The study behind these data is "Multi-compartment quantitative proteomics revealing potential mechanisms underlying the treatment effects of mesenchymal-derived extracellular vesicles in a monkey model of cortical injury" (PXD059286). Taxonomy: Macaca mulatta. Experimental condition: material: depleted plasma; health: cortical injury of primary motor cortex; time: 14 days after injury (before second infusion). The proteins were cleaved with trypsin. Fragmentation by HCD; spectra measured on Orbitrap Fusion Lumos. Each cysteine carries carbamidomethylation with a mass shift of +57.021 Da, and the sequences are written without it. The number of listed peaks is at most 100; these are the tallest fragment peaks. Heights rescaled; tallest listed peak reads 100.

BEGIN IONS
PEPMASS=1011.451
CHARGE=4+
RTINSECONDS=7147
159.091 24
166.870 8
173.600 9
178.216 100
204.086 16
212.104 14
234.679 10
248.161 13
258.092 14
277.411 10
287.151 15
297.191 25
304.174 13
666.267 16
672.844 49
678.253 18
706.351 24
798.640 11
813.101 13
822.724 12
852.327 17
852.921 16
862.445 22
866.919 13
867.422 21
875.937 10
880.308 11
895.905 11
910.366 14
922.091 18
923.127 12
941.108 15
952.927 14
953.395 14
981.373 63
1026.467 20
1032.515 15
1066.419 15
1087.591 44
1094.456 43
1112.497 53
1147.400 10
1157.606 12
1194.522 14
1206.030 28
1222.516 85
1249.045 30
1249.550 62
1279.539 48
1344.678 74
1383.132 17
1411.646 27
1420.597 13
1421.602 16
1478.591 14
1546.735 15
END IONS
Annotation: 248.16 (y2 +TK) | 706.35 (y6) | 862.45 (y8 +GV) | 1087.59 (y10 +PK) | 1344.68 (y12 +PC) | 672.84 (y12^2+) | 1546.74 (y14 +SD) | 866.92 (y15^2+ +W) | 952.93 (y17^2+ +GD) | 1026.47 (y18^2+ +F) | 1112.50 (y20^2+ +GD) | 922.09 (y25^3+) | 941.11 (y26^3+ +G) | 304.17 (b2 +FR) | 666.27 (b5 +CSD) | 852.33 (b7 +GE) | 981.37 (b8 +E) | 1094.46 (b9 +L) | 1222.52 (b10 +Q) | 1279.54 (b11 +G) | 1249.05 (b22^2+) | 1478.59 (b26^2+) | 287.15 (b2-NH3) | 1194.52 (a10) | 212.10 (internal GPG) | 258.09 (internal PC) | 159.09 (immonium W) | 867.42 (y15^2+ isotope) | 1249.55 (b22^2+ isotope)
Peptide candidates:
1. FRCSDGEELQGPGLSWGDFGDWSDPCPKGVCGLQTK [90%]
Chemical formula: C174H256N48O58S3 | Explained intensity: 65% | Backbone bonds with an ion: 17 of 35 | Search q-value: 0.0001